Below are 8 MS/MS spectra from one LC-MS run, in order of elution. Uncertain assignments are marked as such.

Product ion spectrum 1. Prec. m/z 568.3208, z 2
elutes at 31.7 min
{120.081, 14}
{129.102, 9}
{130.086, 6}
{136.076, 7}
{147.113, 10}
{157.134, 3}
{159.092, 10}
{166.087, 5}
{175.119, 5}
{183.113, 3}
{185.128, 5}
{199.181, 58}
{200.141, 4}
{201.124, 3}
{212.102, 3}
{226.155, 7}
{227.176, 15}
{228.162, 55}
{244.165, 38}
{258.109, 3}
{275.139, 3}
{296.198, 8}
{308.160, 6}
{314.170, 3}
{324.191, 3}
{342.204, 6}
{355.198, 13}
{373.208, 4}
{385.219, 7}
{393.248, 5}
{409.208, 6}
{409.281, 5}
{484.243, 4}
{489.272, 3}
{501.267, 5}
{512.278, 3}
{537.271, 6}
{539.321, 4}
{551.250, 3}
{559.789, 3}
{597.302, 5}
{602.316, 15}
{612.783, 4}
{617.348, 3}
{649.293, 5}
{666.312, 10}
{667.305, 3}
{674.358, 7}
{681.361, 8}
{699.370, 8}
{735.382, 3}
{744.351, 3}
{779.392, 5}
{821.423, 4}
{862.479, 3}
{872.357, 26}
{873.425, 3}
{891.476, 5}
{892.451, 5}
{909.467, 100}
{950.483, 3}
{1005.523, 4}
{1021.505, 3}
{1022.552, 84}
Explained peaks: y_1 +K at 147.11 | y_2 +P at 244.17 | y_3 +E at 373.21 | y_4 +Q at 501.27 | y_5 +T at 602.32 | y_6 +P at 699.37 | y_8 +D[Dehydrated]L at 909.47 | y_9 +L at 1022.55 | b_2 +IL at 227.18 | b_3 +D[Dehydrated] at 324.19 | y_1-H2O at 129.10 | y_1-NH3 at 130.09 | y_2-H2O at 226.16 | y_3-H2O at 355.20 | y_4-NH3 at 484.24 | y_6-H2O at 681.36 | y_9-NH3 at 1005.52 | a_2 at 199.18 | a_3 at 296.20 | int(QE) at 258.11 | int(D[Dehydrated]LP) at 308.16 | int(D[Dehydrated]LPT) at 409.21
First choice: ILD[Dehydrated]LPTQEPK
Estimated confidence: 80%

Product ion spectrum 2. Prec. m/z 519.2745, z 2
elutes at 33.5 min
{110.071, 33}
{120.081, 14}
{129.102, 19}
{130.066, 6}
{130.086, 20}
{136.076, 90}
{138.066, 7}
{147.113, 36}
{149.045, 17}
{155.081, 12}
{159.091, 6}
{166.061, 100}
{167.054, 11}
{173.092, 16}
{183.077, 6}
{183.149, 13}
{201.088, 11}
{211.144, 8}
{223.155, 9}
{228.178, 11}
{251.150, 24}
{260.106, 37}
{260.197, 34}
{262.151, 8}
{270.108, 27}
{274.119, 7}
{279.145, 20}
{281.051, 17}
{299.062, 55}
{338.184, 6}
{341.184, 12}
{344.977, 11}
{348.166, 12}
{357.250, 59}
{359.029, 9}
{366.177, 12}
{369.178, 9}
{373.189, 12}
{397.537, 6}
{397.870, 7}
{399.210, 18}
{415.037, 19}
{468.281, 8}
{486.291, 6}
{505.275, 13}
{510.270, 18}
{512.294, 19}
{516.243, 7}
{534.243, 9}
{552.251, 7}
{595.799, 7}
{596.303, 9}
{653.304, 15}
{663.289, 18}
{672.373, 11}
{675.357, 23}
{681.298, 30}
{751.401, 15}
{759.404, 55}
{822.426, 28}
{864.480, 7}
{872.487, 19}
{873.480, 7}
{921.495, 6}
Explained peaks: y_1 +K at 147.11 | y_2 +I at 260.20 | y_3 +P at 357.25 | y_4 +E at 486.29 | y_5 +W at 672.37 | y_6 +S at 759.40 | y_7 +I at 872.49 | b_1 +[Formyl]-H at 166.06 | b_2 +I at 279.15 | b_3 +S at 366.18 | b_4 +W at 552.25 | b_5 +E at 681.30 | y_1-H2O at 129.10 | y_1-NH3 at 130.09 | y_4-H2O at 468.28 | b_3-H2O at 348.17 | b_4-H2O at 534.24 | b_5-H2O at 663.29 | a_1 at 138.07 | a_2 at 251.15 | a_3 at 338.18 | a_5 at 653.30 | parent-H2O²⁺ at 510.27 | int(PI-CO) at 183.15 | int(PI) at 211.14 | int(SW) at 274.12 | int(ISWE) at 516.24 | imm(H) at 110.07 | imm(W) at 159.09
First choice: [Formyl]-HISWEPIK
Estimated confidence: 90%

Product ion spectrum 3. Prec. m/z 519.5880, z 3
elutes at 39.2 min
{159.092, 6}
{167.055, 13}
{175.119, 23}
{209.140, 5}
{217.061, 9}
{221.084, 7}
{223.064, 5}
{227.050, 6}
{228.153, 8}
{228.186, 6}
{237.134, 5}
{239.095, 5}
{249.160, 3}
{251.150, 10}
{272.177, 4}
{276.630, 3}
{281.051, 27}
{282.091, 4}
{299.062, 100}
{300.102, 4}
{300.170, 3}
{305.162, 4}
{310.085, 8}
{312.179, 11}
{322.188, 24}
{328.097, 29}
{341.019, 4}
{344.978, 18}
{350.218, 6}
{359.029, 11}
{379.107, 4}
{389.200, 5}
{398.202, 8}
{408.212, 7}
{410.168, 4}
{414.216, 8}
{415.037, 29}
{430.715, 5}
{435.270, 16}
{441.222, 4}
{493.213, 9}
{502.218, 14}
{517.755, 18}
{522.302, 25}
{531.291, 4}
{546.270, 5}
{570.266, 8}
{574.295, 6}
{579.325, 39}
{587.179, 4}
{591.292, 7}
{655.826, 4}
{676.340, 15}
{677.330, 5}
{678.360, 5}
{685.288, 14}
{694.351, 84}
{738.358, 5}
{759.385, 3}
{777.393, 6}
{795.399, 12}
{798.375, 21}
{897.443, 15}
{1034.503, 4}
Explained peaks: y_1 +R at 175.12 | y_2 +H at 312.18 | y_3 +E at 441.22 | y_4 +E at 570.27 | y_5 +D at 685.29 | y_6 +L at 798.38 | y_7 +V at 897.44 | y_8 +H at 1034.50 | y_8²⁺ at 517.76 | y_9²⁺ +L at 574.30 | y_10²⁺ +Y at 655.83 | b_3 +[Formyl]-AFY at 410.17 | b_6 +LHV at 759.39 | y_4-H2O²⁺ at 276.63
First choice: [Formyl]-AFYLHVLDEEHR
Estimated confidence: 85%

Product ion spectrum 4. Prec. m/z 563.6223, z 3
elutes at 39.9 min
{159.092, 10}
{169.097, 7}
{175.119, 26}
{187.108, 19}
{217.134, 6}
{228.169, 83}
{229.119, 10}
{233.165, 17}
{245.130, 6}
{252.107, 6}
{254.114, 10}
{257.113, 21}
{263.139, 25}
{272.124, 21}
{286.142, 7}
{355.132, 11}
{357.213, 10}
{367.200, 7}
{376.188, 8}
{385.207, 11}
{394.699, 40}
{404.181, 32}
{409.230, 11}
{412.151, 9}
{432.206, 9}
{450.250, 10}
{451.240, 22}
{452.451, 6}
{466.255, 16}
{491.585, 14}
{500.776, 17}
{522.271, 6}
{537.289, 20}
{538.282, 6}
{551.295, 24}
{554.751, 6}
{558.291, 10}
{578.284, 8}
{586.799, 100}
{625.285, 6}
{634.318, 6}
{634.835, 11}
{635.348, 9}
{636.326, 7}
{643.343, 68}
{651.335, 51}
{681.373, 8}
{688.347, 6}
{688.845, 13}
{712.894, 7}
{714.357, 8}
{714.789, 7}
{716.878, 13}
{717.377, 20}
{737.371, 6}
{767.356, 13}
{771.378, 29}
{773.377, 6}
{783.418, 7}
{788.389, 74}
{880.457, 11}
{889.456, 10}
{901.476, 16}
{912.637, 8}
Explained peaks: y_1 +R at 175.12 | y_3 +PH at 409.23 | y_4 +G at 466.26 | y_5 +A at 537.29 | y_6 +N at 651.34 | y_7²⁺ +H at 394.70 | y_8²⁺ +I at 451.24 | y_9²⁺ +V at 500.78 | y_10²⁺ +D at 558.29 | y_11²⁺ +G at 586.80 | y_12²⁺ +I at 643.34 | y_13²⁺ +F at 716.88 | b_2 +[Formyl]-DL at 257.11 | b_3 +F at 404.18 | b_7 at 788.39 | b_8 +I at 901.48 | y_11-NH3²⁺ at 578.28 | y_12-NH3²⁺ at 634.84 | a_2 at 229.12 | a_3 at 376.19 | int(HN) at 252.11 | int(GDV) at 272.12 | int(IGD) at 286.14 | int(IGDV) at 385.21 | y_13²⁺+i at 717.38
First choice: [Formyl]-DLFIGDVIHNAGPHR
Estimated confidence: 85%

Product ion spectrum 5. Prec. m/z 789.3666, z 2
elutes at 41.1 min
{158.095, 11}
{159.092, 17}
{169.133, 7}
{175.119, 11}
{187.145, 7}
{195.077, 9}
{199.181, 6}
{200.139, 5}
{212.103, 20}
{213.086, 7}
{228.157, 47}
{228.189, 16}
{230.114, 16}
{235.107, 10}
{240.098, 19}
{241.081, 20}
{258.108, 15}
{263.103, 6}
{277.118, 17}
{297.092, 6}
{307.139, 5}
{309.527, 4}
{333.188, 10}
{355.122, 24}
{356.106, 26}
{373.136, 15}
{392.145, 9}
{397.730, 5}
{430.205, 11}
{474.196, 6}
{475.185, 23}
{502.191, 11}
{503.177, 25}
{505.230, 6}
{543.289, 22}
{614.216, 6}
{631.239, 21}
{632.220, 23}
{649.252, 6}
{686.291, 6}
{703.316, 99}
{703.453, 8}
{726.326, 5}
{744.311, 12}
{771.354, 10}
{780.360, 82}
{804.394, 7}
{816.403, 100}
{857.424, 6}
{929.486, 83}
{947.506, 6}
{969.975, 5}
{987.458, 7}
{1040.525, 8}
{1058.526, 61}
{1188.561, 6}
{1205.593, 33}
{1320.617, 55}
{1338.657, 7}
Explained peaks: y_1 +R at 175.12 | y_3 +GT at 333.19 | y_4 +D[Dehydrated] at 430.21 | y_5 +L at 543.29 | y_6 +C[Carbamidomethyl] at 703.32 | y_7 +L at 816.40 | y_8 +L at 929.49 | y_9 +E at 1058.53 | y_10 +F at 1205.59 | y_11 +D at 1320.62 | b_2 +QE at 258.11 | b_3 +D at 373.14 | b_5 +FE at 649.25 | y_1-NH3 at 158.10 | y_6-NH3 at 686.29 | y_9-H2O at 1040.53 | y_10-NH3 at 1188.56 | b_2-H2O at 240.10 | b_2-NH3 at 241.08 | b_3-H2O at 355.12 | b_3-NH3 at 356.11 | b_4-H2O at 502.19 | b_4-NH3 at 503.18 | b_5-H2O at 631.24 | b_5-NH3 at 632.22 | b_6-H2O at 744.31 | a_2 at 230.11 | parent-H2O²⁺ at 780.36 | int(DF-CO) at 235.11 | int(DF) at 263.10 | int(FE) at 277.12 | int(EDF) at 392.15 | int(DFEL) at 505.23
First choice: QEDFELLC[Carbamidomethyl]LD[Dehydrated]GTR
Estimated confidence: 90%

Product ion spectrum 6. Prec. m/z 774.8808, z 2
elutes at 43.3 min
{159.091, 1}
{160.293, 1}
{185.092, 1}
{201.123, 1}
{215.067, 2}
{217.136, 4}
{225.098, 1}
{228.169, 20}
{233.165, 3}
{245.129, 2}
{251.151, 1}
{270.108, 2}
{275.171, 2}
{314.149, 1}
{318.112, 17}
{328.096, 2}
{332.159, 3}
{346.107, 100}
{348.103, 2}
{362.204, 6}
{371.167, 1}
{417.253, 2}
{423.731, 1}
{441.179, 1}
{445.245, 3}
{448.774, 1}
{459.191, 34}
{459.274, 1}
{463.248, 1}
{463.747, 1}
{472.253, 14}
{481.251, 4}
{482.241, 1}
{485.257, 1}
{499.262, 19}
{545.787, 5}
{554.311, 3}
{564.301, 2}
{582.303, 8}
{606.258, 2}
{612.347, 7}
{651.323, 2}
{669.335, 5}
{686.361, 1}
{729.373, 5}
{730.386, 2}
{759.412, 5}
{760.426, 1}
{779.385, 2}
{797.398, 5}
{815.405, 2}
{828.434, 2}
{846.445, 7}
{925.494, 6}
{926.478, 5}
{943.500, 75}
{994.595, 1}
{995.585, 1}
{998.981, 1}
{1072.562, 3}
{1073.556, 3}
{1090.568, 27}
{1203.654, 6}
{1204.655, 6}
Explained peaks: y_2 +QK at 275.17 | y_3 +S at 362.20 | y_4 +H at 499.26 | y_5 +I at 612.35 | y_6 +F at 759.41 | y_7 +S at 846.45 | y_7²⁺ at 423.73 | y_8 +P at 943.50 | y_8²⁺ at 472.25 | y_9 +F at 1090.57 | y_9²⁺ at 545.79 | y_10 +L at 1203.65 | b_2 +[Formyl]-DA at 215.07 | b_3 +M at 346.11 | b_4 +L at 459.19 | b_5 +F at 606.26 | y_4-H2O at 481.25 | y_4-NH3 at 482.24 | y_7-H2O at 828.43 | y_8-H2O at 925.49 | y_8-NH3 at 926.48 | y_8-H2O²⁺ at 463.25 | y_9-H2O at 1072.56 | b_3-H2O at 328.10 | b_4-H2O at 441.18 | a_3 at 318.11 | int(PS) at 185.09 | int(HS) at 225.10 | int(FP) at 245.13 | int(IH) at 251.15 | int(FPS-H2O) at 314.15 | int(FPS) at 332.16 | int(LFPS) at 445.25 | int(PSFIH) at 582.30 | int(PSFIHS) at 669.34 | y_9-H2O+i at 1073.56 | y_10+i at 1204.66
First choice: [Formyl]-DAMLFPSFIHSQK
Estimated confidence: 90%

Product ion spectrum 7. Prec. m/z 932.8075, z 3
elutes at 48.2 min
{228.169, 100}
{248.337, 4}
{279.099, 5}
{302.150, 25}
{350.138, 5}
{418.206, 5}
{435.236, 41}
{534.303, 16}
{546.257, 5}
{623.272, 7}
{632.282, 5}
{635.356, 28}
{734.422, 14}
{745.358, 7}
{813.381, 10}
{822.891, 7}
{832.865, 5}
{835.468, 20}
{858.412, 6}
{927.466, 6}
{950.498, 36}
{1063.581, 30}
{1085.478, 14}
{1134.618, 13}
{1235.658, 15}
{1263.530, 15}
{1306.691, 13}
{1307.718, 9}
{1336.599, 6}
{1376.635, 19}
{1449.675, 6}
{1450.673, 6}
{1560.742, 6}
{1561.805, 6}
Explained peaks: y_3 +PYR at 435.24 | y_4 +V at 534.30 | y_5 +T at 635.36 | y_6 +V at 734.42 | y_7 +T at 835.47 | y_8 +D at 950.50 | y_9 +L at 1063.58 | y_10 +A at 1134.62 | y_11 +T at 1235.66 | y_12 +A at 1306.69 | b_2 +YD at 279.10 | b_3 +A at 350.14 | b_11 at 1263.53 | b_11²⁺ at 632.28 | b_12 +I at 1376.64 | b_13²⁺ +L at 745.36 | b_14 +A at 1560.74 | y_3-NH3 at 418.21 | b_5-H2O at 546.26 | b_11-H2O²⁺ at 623.27
First choice: YDATLPFHC[Carbamidomethyl]SAILATALDTVTVPYR as its M+1 isotope
Estimated confidence: 99%

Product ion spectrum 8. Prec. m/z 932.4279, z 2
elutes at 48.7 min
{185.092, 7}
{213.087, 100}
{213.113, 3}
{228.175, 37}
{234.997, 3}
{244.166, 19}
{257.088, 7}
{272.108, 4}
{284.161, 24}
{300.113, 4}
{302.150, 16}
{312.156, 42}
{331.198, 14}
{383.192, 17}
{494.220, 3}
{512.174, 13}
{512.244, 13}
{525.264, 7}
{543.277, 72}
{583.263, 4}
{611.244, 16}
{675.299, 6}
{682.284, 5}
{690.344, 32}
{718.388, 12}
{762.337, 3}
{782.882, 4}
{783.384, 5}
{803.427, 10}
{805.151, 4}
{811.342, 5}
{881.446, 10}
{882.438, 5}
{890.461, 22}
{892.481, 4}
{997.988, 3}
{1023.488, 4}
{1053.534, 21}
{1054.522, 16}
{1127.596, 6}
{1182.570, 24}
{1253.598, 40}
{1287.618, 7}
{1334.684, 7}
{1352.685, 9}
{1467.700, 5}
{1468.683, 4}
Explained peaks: y_2 +PK at 244.17 | y_3 +S at 331.20 | y_5 +PD at 543.28 | y_6 +F at 690.34 | y_7 +L at 803.43 | y_8 +S at 890.46 | y_9 +Y at 1053.53 | y_10 +E at 1182.57 | y_11 +A at 1253.60 | y_12 +V at 1352.69 | y_13 +D at 1467.70 | y_14²⁺ +P at 782.88 | b_5 at 512.17 | b_6 +V at 611.24 | b_7 +A at 682.28 | b_8 +E at 811.34 | y_5-H2O at 525.26 | y_12-H2O at 1334.68 | a_3 at 272.11 | int(SP) at 185.09 | int(PD) at 213.09 | int(VPD) at 312.16 | int(PDVA) at 383.19 | int(PDVAEY) at 675.30 | y_14²⁺+i at 783.38
First choice: C[Pyro-carbamidomethyl]GVPDVAEYSLFPDSPK
Estimated confidence: 70%

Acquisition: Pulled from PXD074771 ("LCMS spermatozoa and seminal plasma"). The analysed material came from Equus caballus. Paired proteomic comparison of seminal plasma and spermatozoa fractions obtained from the same ejaculates of adult stallions. The aim is to compare abundance-based functional specialization between the two semen compartments. Experimental condition: material: spermatozoa (semen pellet). The protein sample was treated with trypsin for digestion. Fragmentation: HCD; instrument: Q Exactive HF.